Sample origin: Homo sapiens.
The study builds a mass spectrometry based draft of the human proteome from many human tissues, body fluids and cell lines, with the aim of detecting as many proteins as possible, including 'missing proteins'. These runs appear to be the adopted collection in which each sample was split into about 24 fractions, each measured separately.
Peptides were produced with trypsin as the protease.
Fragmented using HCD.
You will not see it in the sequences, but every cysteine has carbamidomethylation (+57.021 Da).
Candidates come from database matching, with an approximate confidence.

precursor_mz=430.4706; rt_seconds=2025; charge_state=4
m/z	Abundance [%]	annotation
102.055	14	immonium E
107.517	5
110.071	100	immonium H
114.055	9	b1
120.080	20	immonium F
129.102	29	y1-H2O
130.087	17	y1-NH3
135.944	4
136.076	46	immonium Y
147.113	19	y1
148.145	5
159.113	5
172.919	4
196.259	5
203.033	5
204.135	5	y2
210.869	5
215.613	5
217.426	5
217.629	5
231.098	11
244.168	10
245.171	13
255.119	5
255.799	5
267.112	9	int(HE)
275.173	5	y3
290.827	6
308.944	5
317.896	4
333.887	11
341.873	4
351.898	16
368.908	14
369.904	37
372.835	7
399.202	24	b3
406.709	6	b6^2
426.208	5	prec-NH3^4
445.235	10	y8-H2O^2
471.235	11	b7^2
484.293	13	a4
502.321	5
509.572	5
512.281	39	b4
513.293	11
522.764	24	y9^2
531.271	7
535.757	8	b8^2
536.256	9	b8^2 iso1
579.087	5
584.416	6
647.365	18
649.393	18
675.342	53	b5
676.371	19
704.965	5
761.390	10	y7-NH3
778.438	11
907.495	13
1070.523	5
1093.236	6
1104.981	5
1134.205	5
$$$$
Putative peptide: [+42.0106]-ARELYHEEFARAGK
Reliability: 0.99
Other possibilities: -
Mods: acetylation on the N-terminus
Elemental formula: C76H115N23O23
Monoisotopic mass: 1717.8536 Da
Backbone bonds with an ion: 10 of 13
From protein: Scinderin (SCIN, Q9Y6U3)
Location: 2-15
Taxon: Homo sapiens
Measured neutral mass: 1717.853 Da
Order taken from the database: R2-E3, F9-R11